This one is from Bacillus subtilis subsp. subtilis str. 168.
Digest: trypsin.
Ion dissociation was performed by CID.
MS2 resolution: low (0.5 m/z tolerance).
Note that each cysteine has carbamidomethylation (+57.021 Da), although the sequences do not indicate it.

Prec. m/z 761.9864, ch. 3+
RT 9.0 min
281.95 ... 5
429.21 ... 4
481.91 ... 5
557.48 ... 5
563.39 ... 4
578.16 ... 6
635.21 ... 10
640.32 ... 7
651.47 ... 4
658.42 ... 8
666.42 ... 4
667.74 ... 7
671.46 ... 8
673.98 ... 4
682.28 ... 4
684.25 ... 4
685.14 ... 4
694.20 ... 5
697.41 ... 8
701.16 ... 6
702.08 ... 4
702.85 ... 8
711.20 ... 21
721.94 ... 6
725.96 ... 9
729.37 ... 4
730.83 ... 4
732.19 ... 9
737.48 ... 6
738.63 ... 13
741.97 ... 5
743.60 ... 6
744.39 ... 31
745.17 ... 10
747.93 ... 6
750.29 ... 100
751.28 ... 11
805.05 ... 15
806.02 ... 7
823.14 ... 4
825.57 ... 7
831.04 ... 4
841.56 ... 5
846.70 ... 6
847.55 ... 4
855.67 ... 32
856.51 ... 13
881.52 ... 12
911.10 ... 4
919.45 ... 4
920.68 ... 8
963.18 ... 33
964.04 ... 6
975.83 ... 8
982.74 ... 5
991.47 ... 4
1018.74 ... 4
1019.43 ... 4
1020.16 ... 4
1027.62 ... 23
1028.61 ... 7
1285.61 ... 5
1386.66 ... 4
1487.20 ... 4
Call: ETESQTASSHEDTGSSSNNTSK (prob. 0.99)
Mods: none | Calculated monoisotopic mass: 2282.9371 Da | Mass error: +0.1 ppm | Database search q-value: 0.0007 | Protein: Uncharacterized membrane protein YttA (yttA, Q795Q5) | Organism: Bacillus subtilis | Neutral mass: 2282.937 Da | Order not fixed by the main ion series: E1-T2, A7-S8, H10-T13, N18-K22
Matched peaks: 963.18 y19++, 855.67 y17++, 1027.62 y20++, 805.05 y16++, 881.52 y9, 725.96 y14++, 737.48 y7, 919.45 y18++, 730.83 b14++, 563.39 y5, 682.28 y13++, 729.37 b7-H2O, 429.21 b4-H2O